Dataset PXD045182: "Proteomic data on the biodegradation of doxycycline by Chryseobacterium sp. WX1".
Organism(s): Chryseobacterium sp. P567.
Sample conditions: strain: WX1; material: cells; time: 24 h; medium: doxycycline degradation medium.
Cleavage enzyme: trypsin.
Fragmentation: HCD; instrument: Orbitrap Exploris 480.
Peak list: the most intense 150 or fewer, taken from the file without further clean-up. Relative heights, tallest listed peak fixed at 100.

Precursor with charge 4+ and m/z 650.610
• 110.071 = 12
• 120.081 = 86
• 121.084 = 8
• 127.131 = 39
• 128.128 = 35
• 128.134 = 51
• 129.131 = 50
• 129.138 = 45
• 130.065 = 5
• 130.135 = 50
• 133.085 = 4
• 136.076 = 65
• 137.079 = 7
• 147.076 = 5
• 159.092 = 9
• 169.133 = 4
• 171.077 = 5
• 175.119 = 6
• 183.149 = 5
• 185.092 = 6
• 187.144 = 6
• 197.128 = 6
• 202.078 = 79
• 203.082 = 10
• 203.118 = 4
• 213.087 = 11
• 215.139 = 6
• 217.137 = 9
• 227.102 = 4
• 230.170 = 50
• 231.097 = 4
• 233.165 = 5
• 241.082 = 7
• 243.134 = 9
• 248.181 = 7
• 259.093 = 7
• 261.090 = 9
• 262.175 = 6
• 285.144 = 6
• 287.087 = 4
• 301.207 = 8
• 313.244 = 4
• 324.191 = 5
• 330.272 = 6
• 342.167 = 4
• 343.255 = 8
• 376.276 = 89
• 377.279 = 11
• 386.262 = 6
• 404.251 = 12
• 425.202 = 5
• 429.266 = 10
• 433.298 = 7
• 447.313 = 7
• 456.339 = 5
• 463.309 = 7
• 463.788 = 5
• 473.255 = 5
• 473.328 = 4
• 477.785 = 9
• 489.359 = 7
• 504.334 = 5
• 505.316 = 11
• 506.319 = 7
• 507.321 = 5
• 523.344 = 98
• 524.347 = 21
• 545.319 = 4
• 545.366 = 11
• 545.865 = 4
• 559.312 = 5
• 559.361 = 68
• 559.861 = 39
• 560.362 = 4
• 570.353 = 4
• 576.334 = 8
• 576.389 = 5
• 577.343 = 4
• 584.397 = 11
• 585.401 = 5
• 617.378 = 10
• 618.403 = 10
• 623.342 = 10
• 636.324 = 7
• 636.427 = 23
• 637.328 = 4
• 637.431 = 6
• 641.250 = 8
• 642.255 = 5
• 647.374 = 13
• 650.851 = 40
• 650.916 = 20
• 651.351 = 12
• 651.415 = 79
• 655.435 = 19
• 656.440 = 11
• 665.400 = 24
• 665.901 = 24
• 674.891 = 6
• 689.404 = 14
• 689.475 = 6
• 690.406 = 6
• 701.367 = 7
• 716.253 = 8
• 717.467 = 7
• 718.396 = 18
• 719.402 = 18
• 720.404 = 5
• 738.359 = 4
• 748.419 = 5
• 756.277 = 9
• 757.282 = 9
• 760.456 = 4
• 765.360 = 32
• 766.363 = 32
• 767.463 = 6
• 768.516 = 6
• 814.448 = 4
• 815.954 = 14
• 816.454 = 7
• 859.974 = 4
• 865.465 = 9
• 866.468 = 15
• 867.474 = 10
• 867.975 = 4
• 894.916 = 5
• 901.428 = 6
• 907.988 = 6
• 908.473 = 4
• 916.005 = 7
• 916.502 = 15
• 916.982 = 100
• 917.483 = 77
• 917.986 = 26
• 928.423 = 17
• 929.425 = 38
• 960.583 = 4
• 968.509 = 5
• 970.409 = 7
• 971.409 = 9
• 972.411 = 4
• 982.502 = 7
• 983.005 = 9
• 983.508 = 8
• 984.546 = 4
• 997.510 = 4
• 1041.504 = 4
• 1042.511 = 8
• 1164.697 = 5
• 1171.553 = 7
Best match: [TMT6plex]-AQFAIK[TMT6plex]PDWDSDMLFK[TMT6plex]
Match confidence: very high, 99%
Modified residues: a TMT 6/10/11-plex tag on the N-terminus, a TMT 6/10/11-plex tag on K6 and a TMT 6/10/11-plex tag on K16; Theoretical neutral mass: 2598.4125 Da; Backbone bonds with an ion: 12 of 15; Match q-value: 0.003; From protein: TonB-dependent receptor (EU348_11260, A0A411DN59); Precursor neutral mass: 2598.411 Da; Residues the ladder does not order: P7-D8, W9-D10, S11-D12
Fragment ions: b12^2+ at 916.98, y2 at 523.34, y1 at 376.28, F immonium at 120.08, b12^2+ isotope at 917.48, b6^2+ at 559.36, tag reporter at 128.13, tag reporter at 129.13, tag reporter at 130.14, whole tag at 230.17, tag reporter at 129.14, tag reporter at 127.13, b6^2+ isotope at 559.86, tag reporter at 128.13, b12^2+ 2nd isotope at 917.99, b8^2+ at 665.40, b8^2+ isotope at 665.90, y3 at 636.43, y2 isotope at 524.35, b10^2+ at 815.95, b4 at 647.37, y1 isotope at 377.28, internal PD at 213.09, b2 at 429.27, W immonium at 159.09, b13^2+ isotope at 983.01, y5-17 at 865.47, b3 at 576.33, b13^2+ 2nd isotope at 983.51, internal PDWDSD at 716.25, F immonium isotope at 121.08, b1 at 301.21, b10^2+ isotope at 816.45, b13^2+ at 982.50, y3 isotope at 637.43, y2^2+ at 262.18, internal PD-28 at 185.09, y4 at 767.46, b3-17 at 559.31, y12-17^2+ at 968.51, b12-17^2+ at 908.47, b5 at 760.46, b6^2+ 2nd isotope at 560.36